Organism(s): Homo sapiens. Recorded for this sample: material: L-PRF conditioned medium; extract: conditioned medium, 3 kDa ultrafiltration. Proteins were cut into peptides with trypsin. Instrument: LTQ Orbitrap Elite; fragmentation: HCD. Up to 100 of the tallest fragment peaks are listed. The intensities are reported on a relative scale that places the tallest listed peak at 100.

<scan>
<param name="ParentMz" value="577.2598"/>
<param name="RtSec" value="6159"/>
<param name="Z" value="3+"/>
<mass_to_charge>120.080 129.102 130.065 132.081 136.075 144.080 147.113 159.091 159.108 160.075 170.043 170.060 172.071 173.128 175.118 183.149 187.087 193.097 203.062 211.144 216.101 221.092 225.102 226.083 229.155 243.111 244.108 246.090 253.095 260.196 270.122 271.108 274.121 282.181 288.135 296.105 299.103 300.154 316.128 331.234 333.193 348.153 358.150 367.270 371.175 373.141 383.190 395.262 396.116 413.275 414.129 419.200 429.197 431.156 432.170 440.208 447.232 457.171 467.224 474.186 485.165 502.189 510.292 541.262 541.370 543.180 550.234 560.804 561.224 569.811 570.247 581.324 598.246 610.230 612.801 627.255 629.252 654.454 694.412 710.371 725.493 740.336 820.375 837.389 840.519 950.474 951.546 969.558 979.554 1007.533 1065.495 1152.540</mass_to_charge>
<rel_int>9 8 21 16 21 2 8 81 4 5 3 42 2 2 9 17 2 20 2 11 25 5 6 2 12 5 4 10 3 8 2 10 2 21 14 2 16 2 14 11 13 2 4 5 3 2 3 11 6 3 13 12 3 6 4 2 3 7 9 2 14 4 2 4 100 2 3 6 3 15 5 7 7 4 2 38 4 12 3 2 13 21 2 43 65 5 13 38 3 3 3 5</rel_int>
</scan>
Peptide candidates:
1. GYNGWSDLPIC[Carbamidomethyl]YER [0.99]
Modified residues: carbamidomethylation on C11
Formula: C77H108N20O24S
Calculated monoisotopic mass: 1728.7566 Da
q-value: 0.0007
Neutral mass: 1728.758 Da
Peptide ends: one end was not made by the enzyme
Order not fixed by the main ion series: G1-Y2, N3-W5, Y12-E13
Peak assignments:
Y immonium: 136.075
W immonium: 159.091
y1+: 175.118
a2+: 193.097
b2+: 221.092
internal NGW: 358.150
internal PIC[Carbamidomethyl]: 371.175
y6++: 419.200
y3+: 467.224
y4-NH3+: 610.230
y4+: 627.255
y5+: 740.336
y6+: 837.389
y7+: 950.474
y8+: 1065.495
y9+: 1152.540